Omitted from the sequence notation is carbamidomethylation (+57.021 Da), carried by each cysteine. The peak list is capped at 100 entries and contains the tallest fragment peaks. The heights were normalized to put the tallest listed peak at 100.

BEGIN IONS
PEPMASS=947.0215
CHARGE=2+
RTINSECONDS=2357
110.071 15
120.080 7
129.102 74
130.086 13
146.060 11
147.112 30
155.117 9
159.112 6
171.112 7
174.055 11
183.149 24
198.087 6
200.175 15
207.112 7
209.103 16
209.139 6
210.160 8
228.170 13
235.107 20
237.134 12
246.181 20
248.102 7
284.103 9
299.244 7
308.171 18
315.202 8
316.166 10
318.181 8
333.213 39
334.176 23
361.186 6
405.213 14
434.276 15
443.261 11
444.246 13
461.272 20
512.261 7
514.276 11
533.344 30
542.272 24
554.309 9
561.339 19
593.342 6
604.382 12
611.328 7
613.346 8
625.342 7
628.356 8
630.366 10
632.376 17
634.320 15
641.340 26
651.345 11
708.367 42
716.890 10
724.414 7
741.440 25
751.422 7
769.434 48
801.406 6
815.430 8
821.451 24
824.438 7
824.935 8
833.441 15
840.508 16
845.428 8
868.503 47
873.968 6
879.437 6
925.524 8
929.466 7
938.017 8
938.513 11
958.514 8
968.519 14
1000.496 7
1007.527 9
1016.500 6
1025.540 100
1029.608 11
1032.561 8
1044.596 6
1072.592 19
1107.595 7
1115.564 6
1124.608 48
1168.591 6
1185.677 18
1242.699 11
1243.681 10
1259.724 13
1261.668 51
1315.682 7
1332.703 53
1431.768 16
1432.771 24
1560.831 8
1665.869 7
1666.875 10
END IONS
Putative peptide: KVSFVAHVGFLGW[Trp->Kynurenin]QSVK
Match probability: 90%
Backbone bonds with an ion: 15 of 16; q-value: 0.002; Neutral mass: 1892.028 Da; Order not fixed by the main ion series: K1-V2
Peak identities:
| m/z | ion |
|---|---|
| 110.071 | imm H |
| 120.080 | imm F |
| 129.102 | y1-H2O |
| 130.086 | y1-NH3 |
| 147.112 | y1 |
| 171.112 | internal-VA |
| 200.175 | a2 |
| 207.112 | internal-SF-CO |
| 209.103 | internal-AH |
| 209.139 | internal-HV-CO |
| 210.160 | b2-H2O |
| 228.170 | b2 |
| 235.107 | internal-SF |
| 237.134 | internal-HV |
| 246.181 | y2 |
| 248.102 | internal-GW[Trp->Kynurenin] |
| 308.171 | internal-VAH |
| 315.202 | b3 |
| 316.166 | internal-VSF-H2O |
| 318.181 | internal-FVA |
| 333.213 | y3 |
| 334.176 | internal-VSF |
| 361.186 | internal-LGW[Trp->Kynurenin] |
| 405.213 | internal-SFVA |
| 443.261 | y4-H2O |
| 444.246 | y4-NH3 |
| 461.272 | y4 |
| 533.344 | a5 |
| 561.339 | b5 |
| 593.342 | b11^2 |
| 604.382 | a6 |
| 632.376 | b6 |
| 634.320 | y5-NH3 |
| 651.345 | y5 |
| 708.367 | y6 |
| 716.890 | b13^2 |
| 741.440 | a7 |
| 751.422 | b7-H2O |
| 769.434 | b7 |
| 815.430 | b15-H2O^2 |
| 821.451 | y7 |
| 824.438 | b15^2 |
| 824.935 | b15^2 iso1 |
| 833.441 | y15^2 |
| 840.508 | a8 |
| 868.503 | b8 |
| 873.968 | b16^2 |
| 925.524 | b9 |
| 938.017 | precursor-H2O^2 |
| 938.513 | precursor-NH3^2 |
| 968.519 | y8 |
| 1007.527 | y9-H2O |
| 1025.540 | y9 |
| 1044.596 | a10 |
| 1072.592 | b10 |
| 1124.608 | y10 |
| 1185.677 | b11 |
| 1242.699 | b12 |
| 1261.668 | y11 |
| 1315.682 | y12-NH3 |
| 1332.703 | y12 |
| 1431.768 | y13 |
| 1432.771 | b13 |
| 1560.831 | b14 |
| 1665.869 | y15 |
| 1666.875 | y15 iso1 |

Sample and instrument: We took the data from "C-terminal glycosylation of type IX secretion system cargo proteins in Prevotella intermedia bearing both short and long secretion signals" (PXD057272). The biological source of the sample is Prevotella intermedia ATCC 25611 = DSM 20706. The sample: strain: ATCC 25611; medium: brain-heart infusion and tryptic soy broth with hemin, vitamin K and cysteine; time: 24 h growth. Digestion was done with trypsin. MS instrument: Orbitrap Fusion Lumos.